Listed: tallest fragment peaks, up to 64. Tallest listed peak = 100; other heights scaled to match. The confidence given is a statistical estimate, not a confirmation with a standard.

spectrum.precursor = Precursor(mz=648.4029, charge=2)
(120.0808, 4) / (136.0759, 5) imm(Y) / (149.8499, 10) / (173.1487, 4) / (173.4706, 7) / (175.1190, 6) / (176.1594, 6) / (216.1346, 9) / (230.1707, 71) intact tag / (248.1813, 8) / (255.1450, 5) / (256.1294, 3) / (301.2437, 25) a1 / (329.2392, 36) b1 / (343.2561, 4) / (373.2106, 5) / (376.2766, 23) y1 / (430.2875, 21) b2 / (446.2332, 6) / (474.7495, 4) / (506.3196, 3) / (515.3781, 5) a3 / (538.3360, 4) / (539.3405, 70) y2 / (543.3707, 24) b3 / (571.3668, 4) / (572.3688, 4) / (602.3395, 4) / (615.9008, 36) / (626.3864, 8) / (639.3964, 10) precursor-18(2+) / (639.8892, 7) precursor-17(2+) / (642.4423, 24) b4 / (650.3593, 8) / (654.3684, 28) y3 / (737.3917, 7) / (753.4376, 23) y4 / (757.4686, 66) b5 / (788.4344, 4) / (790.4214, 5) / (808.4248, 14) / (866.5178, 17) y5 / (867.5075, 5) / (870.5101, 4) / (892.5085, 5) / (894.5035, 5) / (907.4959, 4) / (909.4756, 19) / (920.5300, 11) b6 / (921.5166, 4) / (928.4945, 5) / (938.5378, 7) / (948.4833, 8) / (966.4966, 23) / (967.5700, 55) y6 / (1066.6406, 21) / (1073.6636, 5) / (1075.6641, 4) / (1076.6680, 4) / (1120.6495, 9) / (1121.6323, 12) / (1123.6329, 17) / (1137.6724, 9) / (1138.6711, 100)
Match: [+229.1629]-VTLVDYK[+229.1629]
Reliability: 0.99
Mods: a TMT 6/10/11-plex tag on the N-terminus and a TMT 6/10/11-plex tag on K7 | Elemental formula: C55[13C]8H104N10[15N]2O16 | Monoisotopic mass: 1294.7902 Da | Precursor error: +0.8 ppm | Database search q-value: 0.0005 | Order not shown by the fragments: none

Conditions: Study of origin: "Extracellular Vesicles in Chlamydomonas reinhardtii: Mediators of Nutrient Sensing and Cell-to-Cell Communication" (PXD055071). Sample: Chlamydomonas reinhardtii. Experimental condition: material: extracellular vesicles from culture medium. Proteins were subjected to digestion with trypsin. The mass spectrometer used was Orbitrap Fusion, with HCD as the fragmentation method.